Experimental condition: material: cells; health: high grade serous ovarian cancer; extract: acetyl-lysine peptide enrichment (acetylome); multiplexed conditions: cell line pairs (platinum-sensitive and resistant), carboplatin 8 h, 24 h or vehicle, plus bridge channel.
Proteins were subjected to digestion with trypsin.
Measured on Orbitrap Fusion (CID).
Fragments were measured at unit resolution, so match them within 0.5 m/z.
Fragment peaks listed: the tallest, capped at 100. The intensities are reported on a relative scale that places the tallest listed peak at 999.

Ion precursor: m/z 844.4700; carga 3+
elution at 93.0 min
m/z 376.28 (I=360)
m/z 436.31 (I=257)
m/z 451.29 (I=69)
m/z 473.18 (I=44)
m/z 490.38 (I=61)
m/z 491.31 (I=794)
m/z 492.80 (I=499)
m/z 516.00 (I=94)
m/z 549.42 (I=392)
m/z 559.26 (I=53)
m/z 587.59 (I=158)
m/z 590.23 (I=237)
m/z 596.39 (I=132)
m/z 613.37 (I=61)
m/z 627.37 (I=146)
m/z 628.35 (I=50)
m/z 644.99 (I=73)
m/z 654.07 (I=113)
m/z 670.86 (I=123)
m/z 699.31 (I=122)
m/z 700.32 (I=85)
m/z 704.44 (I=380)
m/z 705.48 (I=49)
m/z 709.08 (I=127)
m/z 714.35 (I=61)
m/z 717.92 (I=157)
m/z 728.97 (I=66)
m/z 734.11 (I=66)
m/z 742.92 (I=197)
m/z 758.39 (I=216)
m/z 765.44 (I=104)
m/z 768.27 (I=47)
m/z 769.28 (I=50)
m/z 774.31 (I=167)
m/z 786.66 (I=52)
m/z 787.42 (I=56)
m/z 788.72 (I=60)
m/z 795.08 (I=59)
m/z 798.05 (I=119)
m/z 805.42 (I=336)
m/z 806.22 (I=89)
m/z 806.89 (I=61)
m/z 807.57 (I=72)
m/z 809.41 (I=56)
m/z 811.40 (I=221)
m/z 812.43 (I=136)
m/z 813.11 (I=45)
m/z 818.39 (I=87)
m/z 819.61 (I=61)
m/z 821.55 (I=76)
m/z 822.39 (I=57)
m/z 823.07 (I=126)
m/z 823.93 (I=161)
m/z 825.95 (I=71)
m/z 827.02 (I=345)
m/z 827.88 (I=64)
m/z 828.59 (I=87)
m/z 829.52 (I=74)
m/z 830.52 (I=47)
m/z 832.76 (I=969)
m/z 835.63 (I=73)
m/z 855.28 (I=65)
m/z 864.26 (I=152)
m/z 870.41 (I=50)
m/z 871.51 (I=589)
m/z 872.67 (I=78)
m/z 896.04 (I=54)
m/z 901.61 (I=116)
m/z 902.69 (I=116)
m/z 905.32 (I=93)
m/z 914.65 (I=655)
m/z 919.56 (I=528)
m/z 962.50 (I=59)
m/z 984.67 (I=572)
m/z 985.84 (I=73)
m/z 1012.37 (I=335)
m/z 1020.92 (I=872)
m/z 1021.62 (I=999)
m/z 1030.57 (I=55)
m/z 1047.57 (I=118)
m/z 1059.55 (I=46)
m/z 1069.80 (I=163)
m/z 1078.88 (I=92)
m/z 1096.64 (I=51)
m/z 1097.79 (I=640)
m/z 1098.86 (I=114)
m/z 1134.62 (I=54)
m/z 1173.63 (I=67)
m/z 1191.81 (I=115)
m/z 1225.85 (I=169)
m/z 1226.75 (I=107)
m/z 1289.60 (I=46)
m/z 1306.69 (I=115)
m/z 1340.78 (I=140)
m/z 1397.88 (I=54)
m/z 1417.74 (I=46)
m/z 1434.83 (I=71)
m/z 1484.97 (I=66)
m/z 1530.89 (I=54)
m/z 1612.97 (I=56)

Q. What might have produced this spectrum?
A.
#1 (tmt)-AGVK(ac)MILIQDGSQNTNVDK(tmt) (0.99)

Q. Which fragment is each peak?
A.
  376.28 y1
  436.31 b6++
  491.31 y2
  492.80 b7++
  549.42 b8++
  590.23 y3
  596.39 y9++
  613.37 b9++
  627.37 b4
  628.35 b4 13C
  654.07 y10++
  670.86 b10++
  699.31 b11++
  704.44 y4
  705.48 y4 13C
  709.08 y11-H2O++
  717.92 y11++
  742.92 b12++
  758.39 b5
  765.44 y12-H2O++
  774.31 y12++
  787.42 y5-H2O
  798.05 b13-H2O++
  805.42 y5
  806.22 y5 13C
  806.89 b13++
  864.26 b14++
  871.51 b6
  872.67 b6 13C
  914.65 b15++
  919.56 y6
  962.50 b16-H2O++
  984.67 b7
  985.84 b7 13C
  1020.92 b17++
  1030.57 y7-NH3
  1047.57 y7
  1069.80 b18-H2O++ or a8
  1078.88 b18++ or y17-H2O++
  1097.79 b8
  1098.86 b8 13C
  1134.62 y8
  1173.63 y9-H2O
  1225.85 b9
  1226.75 b9 13C
  1289.60 y10-NH3
  1306.69 y10
  1340.78 b10
  1397.88 b11
  1434.83 y11
  1484.97 b12
  1612.97 b13

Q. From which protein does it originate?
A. Far upstream element-binding protein 2 (KHSRP, Q92945), residues 263 to 281.

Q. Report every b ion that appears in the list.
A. b4, b5, b6, b7, b8, b9, b10, b11, b12, b13, b14, b15 and b17.

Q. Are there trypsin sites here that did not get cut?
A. None present.

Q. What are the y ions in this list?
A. y1, y2, y3, y4, y5, y6, y7, y8, y9, y10, y11 and y12.